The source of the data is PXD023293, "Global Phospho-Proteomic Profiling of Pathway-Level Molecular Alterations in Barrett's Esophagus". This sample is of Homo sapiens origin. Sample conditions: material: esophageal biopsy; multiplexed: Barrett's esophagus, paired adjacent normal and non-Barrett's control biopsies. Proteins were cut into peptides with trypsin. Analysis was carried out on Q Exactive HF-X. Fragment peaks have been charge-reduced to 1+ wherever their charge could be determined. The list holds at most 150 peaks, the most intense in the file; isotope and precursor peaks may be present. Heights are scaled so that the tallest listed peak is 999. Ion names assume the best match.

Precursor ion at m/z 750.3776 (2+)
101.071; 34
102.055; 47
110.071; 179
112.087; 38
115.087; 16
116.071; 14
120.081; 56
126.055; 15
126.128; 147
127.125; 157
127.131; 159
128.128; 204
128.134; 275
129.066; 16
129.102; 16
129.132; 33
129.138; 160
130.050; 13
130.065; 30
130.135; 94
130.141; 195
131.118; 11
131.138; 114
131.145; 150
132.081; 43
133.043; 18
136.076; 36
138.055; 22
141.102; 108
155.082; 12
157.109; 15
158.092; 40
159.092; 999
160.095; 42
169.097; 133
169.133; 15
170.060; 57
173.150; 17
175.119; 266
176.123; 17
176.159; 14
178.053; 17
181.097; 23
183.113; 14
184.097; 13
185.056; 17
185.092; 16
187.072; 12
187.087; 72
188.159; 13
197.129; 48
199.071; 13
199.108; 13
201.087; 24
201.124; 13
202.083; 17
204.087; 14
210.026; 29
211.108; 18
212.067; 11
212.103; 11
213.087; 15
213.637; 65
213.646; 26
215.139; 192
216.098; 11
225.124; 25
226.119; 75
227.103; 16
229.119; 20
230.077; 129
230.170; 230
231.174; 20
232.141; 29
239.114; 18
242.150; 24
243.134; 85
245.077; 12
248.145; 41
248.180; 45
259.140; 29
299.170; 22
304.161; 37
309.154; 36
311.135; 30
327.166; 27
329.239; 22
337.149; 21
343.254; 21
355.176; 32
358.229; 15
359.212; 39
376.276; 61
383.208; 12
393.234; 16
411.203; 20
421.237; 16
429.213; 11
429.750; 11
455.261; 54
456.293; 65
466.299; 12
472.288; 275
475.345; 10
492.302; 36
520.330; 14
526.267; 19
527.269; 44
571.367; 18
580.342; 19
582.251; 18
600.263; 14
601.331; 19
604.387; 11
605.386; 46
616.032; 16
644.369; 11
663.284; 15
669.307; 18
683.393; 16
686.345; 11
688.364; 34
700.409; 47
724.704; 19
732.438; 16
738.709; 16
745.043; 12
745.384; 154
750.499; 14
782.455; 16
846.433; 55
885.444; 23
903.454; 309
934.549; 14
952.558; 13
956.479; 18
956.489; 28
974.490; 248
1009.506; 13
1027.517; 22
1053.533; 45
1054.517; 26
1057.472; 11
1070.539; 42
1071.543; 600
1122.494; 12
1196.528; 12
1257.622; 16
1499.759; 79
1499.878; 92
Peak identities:
m/z 175.119: y1 +R
m/z 472.288: y4 +PVT
m/z 601.331: y5 +E
m/z 688.364: y6 +S
m/z 745.384: y7 +G
m/z 846.433: y8 +T
m/z 903.454: y9 +G
m/z 974.490: y10 +A
m/z 1071.543: y11 +P
m/z 1257.622: y12 +W
m/z 243.134: b2 +EL
m/z 429.213: b3 +W
m/z 526.267: b4 +P
m/z 157.109: y1-H2O
m/z 158.092: y1-NH3
m/z 259.140: y2-NH3
m/z 455.261: y4-NH3
m/z 885.444: y9-H2O
m/z 956.479: y10-H2O
m/z 1053.533: y11-H2O
m/z 1054.517: y11-NH3
m/z 527.269: y11-H2O 2+
m/z 225.124: b2-H2O
m/z 411.203: b3-H2O
m/z 102.055: a1
m/z 215.139: a2
m/z 1499.759: p
m/z 101.071: int. AG-CO
m/z 129.066: int. AG
m/z 141.102: int. PA-CO
m/z 169.097: int. PA
m/z 169.133: int. PV-CO
m/z 183.113: int. VT-H2O
m/z 197.129: int. PV
m/z 199.108: int. EP-CO
m/z 201.124: int. VT
m/z 216.098: int. GTG
m/z 226.119: int. PAG
m/z 227.103: int. EP
m/z 327.166: int. PAGT
m/z 355.176: int. WPA
m/z 112.087: imm(R-NH3)
m/z 159.092: imm(W)
m/z 126.128: reporter
m/z 127.125: reporter
m/z 127.131: reporter
m/z 128.128: reporter
m/z 128.134: reporter
m/z 129.132: reporter
m/z 129.138: reporter
m/z 130.135: reporter
m/z 130.141: reporter
m/z 131.138: reporter
m/z 131.145: reporter
m/z 160.095: imm(W) M+1
m/z 176.123: y1 M+1
Best match: ELWPAGTGSEPVTR
Certainty: 0.99
Error: -0.6 ppm
Residues whose order the peaks leave open: E1-L2, P11-T13